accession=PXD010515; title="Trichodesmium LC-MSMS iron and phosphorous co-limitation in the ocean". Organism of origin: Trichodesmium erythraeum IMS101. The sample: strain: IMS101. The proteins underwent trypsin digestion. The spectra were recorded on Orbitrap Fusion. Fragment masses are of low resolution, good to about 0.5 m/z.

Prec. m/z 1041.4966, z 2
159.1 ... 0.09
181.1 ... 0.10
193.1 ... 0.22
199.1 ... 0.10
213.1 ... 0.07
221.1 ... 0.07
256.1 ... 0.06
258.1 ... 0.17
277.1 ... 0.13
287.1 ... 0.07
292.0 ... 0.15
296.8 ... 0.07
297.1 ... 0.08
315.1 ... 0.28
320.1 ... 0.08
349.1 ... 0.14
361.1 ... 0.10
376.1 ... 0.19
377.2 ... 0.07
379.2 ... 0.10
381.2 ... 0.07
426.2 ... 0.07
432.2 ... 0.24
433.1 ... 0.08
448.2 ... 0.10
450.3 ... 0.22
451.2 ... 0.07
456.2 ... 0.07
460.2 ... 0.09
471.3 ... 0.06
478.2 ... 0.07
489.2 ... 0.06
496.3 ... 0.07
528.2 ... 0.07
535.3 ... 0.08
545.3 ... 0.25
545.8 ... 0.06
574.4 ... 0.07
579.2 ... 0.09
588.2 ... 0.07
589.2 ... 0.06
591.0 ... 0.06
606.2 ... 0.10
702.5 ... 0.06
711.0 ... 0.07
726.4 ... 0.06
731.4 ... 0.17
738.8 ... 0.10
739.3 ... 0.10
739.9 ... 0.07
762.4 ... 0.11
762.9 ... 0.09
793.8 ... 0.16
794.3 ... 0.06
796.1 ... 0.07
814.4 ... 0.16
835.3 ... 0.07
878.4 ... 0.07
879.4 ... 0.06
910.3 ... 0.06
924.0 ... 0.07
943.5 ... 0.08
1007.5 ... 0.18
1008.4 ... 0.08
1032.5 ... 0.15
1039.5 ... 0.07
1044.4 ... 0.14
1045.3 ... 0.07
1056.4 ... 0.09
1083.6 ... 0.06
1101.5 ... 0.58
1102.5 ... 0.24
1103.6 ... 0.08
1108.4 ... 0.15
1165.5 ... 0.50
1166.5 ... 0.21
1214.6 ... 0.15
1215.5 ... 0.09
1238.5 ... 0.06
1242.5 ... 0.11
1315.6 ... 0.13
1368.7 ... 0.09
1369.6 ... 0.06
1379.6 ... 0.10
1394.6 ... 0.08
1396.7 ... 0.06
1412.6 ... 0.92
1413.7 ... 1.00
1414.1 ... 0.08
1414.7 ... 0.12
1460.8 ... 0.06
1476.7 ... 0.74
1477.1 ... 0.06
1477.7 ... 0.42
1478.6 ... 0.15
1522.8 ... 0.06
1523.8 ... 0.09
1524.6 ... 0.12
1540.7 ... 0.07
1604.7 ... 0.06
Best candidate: SAVGYQPTLGTEM(+15.99)GELQER (prob. 99%)
Explained intensity: 32% | Bond coverage: 13 of 18 | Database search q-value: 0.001 | From protein: ATP synthase subunit beta (atpD, Q10Z38) | Position in protein: 284-302 | Taxon: Trichodesmium erythraeum | Measured neutral mass: 2080.979 Da | Specificity: one end was not made by the enzyme
Marked peaks: 159.1 b2+, 258.1 b3+, 297.1 b4-H2O+, 315.1 b4+, 432.2 y3+, 433.1 y3+ isotope, 450.3 a5+, 460.2 b5-H2O+, 478.2 b5+, 528.2 y4-NH3+, 545.3 y4+, 588.2 b6-H2O+, 606.2 b6+, 731.4 y6+, 739.3 y13++, 878.4 y7+, 1007.5 y8+, 1008.4 y8+ isotope, 1032.5 precursor-H2O++, 1108.4 y9+, 1165.5 y10+, 1166.5 y10+ isotope, 1379.6 y12+, 1476.7 y13+, 1604.7 y14+